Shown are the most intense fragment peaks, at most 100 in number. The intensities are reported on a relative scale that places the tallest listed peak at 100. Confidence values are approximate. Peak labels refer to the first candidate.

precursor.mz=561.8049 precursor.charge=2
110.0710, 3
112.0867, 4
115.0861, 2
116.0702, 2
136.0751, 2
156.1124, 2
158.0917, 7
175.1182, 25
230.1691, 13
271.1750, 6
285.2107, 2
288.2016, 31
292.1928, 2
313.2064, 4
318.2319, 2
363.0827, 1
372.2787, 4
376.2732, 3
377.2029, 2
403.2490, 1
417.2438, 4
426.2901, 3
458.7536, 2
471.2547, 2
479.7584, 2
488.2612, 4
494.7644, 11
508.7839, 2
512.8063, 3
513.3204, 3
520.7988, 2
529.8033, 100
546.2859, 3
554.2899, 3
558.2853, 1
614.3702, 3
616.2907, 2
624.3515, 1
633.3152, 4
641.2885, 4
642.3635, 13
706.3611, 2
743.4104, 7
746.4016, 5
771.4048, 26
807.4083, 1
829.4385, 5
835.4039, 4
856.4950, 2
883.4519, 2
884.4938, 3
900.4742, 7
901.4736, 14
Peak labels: 175.12 [y1], 288.20 [y2], 417.24 [y3], 546.29 [y4], 633.32 [y5], 746.40 [y6], 377.20 [b1], 706.36 [b4], 835.40 [b5], 158.09 [y1-NH3], 271.18 [y2-NH3], 616.29 [y5-NH3], 426.29 [b2-CH4SO], 513.32 [b3-CH4SO], 642.36 [b4-CH4SO], 771.40 [b5-CH4SO], 884.49 [b6-CH4SO], 807.41 [a5], 529.80 [p-CH4SO++], 112.09 [imm. R-NH3], 230.17 [cleaved tag]
Best hit: (+229.16)-M(+15.99)LSEELR
How sure: 99%
Not ruled out: none
Modifications: a TMT 6/10/11-plex tag on the N-terminus and oxidation on M1 | Molecular formula: C44[13C]4H84N11[15N]O16S | Theoretical neutral mass: 1121.5954 Da | Share of listed intensity explained: 71% | Bonds covered: 6 of 6 | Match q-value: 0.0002 | Precursor neutral mass: 1121.595 Da | Order not fixed by the main ion series: none

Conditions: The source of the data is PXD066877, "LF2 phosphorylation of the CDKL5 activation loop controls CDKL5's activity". The sample is from Chlamydomonas reinhardtii. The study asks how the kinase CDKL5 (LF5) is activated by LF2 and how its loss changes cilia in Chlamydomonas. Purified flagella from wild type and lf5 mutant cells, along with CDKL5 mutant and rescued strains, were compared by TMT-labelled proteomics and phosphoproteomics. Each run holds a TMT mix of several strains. Conditions of this sample: method: TMT 6-plex, Q Exactive Plus. Proteins were subjected to digestion with trypsin. Fragmentation by HCD.